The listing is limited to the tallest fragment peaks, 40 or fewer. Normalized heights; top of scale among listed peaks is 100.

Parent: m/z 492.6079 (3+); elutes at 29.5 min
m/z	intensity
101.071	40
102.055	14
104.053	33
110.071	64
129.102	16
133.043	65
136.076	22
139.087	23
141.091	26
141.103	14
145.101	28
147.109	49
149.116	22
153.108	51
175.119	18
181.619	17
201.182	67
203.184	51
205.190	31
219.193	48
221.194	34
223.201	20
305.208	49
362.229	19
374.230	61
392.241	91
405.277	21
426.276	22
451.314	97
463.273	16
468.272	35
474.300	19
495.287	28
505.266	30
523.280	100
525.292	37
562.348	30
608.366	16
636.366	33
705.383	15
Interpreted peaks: y1 at 451.31, b1 at 392.24, b2 at 523.28, b3 at 636.37, y2-NH3 at 562.35, y5-H2O++ at 468.27, b2-H2O at 505.27, a2 at 495.29, a3 at 608.37, immonium Q at 101.07, immonium M at 104.05, immonium C(cam) at 133.04
Ranked matches:
- (+304.21)-SMLC(+57.02)TQK(+304.21)	0.90
Mods: an iTRAQ 8-plex tag on the N-terminus, carbamidomethylation on C4 and an iTRAQ 8-plex tag on K7
Formula: C48[13C]14H110N16[15N]2O18S2
Precursor mass error: -5.3 ppm
Measured neutral mass: 1474.802 Da
Residues the ladder does not order: C4-Q6

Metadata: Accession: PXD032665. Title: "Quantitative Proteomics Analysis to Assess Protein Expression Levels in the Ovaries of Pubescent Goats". The sample was obtained from Capra hircus. Experimental condition: strain: Anhui white goat; material: ovary; itraq mix: prepubertal and pubertal ovaries. Cleaved with trypsin. Run on Q Exactive HF.